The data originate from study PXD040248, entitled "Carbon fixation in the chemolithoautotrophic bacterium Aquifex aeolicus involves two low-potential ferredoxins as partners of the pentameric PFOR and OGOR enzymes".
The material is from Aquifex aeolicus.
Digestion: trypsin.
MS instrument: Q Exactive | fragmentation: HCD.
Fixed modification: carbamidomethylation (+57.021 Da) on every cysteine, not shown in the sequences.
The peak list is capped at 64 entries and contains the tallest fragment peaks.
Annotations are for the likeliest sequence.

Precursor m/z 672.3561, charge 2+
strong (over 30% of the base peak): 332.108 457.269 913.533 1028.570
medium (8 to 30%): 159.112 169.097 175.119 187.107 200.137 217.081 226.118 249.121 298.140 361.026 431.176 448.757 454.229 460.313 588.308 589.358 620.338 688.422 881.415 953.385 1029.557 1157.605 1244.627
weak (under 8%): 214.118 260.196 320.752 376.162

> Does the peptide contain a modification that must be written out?
No, nothing to report.

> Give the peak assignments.
260.20 y2 +IK | 460.31 y4 +SL | 589.36 y5 +E | 688.42 y6 +V | 913.53 y8 +PQ | 457.27 y8++ | 1028.57 y9 +D | 1157.61 y10 +E | 1244.63 y11 +S | 187.11 b2 +VS | 431.18 b4 +ED | 448.76 y8-NH3++ | 169.10 b2-H2O | 298.14 b3-H2O | 159.11 a2 | 217.08 internal SE | 226.12 internal PQ | 332.11 internal SED | 454.23 internal PQVE

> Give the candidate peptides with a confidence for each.
1. VSEDPQVESLIK | 0.99